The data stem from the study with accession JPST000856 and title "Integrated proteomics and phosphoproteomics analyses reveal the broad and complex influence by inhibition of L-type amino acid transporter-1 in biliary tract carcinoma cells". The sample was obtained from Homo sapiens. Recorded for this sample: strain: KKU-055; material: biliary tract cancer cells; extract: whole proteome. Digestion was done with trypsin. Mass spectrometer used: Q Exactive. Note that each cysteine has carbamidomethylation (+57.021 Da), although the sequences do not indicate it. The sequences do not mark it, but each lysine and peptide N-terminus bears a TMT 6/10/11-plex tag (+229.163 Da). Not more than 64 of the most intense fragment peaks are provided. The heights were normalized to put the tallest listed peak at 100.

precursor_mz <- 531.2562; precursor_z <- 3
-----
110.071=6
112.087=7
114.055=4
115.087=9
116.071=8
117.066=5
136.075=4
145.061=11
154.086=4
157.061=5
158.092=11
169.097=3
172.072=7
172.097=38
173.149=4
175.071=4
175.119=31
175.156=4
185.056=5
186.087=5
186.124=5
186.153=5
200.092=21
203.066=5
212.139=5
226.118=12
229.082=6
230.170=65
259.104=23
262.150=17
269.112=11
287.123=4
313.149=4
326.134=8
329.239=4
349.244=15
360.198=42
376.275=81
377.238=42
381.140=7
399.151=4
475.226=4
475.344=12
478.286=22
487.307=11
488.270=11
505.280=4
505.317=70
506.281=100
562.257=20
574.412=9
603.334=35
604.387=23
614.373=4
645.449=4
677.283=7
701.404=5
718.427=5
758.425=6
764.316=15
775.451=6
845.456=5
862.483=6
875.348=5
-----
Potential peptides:
* FEPPQSDSDGQR	very high, 99%
PTMs: only the fixed ones
Elemental formula: C64[13C]4H103N18[15N]O25
Share of listed intensity explained: 46%
Bonds covered: 9 of 11
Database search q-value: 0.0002
Organism: Homo sapiens
Measured neutral mass: 1590.747 Da
Stretches of unproven order: P4-Q5, G10-Q11
Annotated peaks: y1 (175.119), y3 (360.198), y4 (475.226), y5 (562.257), y6 (677.283), y7 (764.316), b1 (377.238), b2 (506.281), b3 (603.334), y1-17 (158.092), y8-17 (875.348), b2-18 (488.270), a1 (349.244), a2 (478.286), int(PQS) (313.149), imm(R-17) (112.087), tag ion (230.170)